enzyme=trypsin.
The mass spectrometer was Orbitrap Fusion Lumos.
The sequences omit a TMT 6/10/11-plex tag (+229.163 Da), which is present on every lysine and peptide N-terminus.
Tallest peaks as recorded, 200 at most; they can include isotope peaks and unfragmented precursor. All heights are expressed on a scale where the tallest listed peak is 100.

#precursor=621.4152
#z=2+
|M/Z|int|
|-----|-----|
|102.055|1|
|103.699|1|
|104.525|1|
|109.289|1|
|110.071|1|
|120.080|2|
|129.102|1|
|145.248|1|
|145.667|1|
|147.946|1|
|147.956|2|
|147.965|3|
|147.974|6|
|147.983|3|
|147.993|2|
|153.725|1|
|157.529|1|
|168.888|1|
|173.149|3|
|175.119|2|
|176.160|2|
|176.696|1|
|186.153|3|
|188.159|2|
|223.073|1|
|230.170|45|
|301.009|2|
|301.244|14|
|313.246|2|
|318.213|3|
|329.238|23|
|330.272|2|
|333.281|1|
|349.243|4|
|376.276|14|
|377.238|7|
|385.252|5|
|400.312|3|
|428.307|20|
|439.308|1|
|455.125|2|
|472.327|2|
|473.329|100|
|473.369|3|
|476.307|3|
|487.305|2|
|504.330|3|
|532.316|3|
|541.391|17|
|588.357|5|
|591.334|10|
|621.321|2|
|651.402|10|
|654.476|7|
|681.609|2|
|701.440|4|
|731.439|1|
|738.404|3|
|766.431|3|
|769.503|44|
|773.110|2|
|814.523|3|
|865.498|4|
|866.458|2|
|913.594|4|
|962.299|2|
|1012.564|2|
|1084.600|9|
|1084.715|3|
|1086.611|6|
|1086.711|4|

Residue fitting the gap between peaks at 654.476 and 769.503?
The gap comes to 115.027. The residue that fits is aspartate (D), residue mass 115.027.

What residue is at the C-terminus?
K, lysine.

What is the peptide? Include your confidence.
- VVILDPK, probability 0.99

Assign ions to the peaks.
m/z 473.329: y2+
m/z 230.170: cleaved tag
m/z 769.503: b5+
m/z 329.238: b1+
m/z 428.307: b2+
m/z 541.391: b3+
m/z 376.276: y1+
m/z 301.244: a1+
m/z 654.476: b4+
m/z 588.357: y3+
m/z 701.440: y4+
m/z 913.594: y6+
m/z 814.523: y5+
m/z 400.312: a2+

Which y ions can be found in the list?
y1, y2, y3, y4, y5 and y6.